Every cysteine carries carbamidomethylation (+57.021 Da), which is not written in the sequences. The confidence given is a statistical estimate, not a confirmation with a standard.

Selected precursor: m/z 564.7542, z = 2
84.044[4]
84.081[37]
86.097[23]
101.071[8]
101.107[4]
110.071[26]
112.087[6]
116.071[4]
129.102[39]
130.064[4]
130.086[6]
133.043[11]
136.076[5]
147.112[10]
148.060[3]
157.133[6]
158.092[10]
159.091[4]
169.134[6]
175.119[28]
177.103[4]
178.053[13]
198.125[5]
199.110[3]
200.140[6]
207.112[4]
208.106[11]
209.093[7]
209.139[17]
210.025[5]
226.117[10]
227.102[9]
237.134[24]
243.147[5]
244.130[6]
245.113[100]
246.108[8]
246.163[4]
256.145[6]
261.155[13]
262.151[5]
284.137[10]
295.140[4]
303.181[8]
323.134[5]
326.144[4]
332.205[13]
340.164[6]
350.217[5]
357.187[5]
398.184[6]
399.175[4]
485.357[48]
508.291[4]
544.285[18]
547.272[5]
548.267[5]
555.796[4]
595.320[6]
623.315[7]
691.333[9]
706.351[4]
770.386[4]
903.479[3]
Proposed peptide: HVLGTDTCPE
Probability: 99%
Modified residues: only the fixed ones | Chemical formula: C46H73N13O18S | Calculated mass: 1127.4917 Da | Precursor mass error: +1.9 ppm | Share of listed intensity explained: 37% | Bonds covered: 6 of 9 | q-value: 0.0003 | From protein: Predicted gene 5938 (Gm5938, A2AEN9) | Residues: 154-163 | Species: Mus musculus | Precursor neutral mass: 1127.494 Da
Interpreted peaks: 148.06 is y1 +E; 245.11 is y2 +P; 237.13 is b2 +HV; 350.22 is b3 +L; 508.29 is b5 +GT; 623.32 is b6 +D; 227.10 is y2-H2O; 332.21 is b3-H2O; 706.35 is b7-H2O; 209.14 is a2; 595.32 is a6; 84.04 is imm(E-H2O); 86.10 is imm(L/I); 110.07 is imm(H); 133.04 is imm(C(cam))

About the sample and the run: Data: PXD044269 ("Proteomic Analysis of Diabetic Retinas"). Sample organism: Mus musculus. Sample conditions: strain: C57BL/6J; material: retina; extract: global proteome (no glycan enrichment). Protease for the digest: trypsin. The spectra come from LTQ Orbitrap Velos, and fragmentation was by HCD.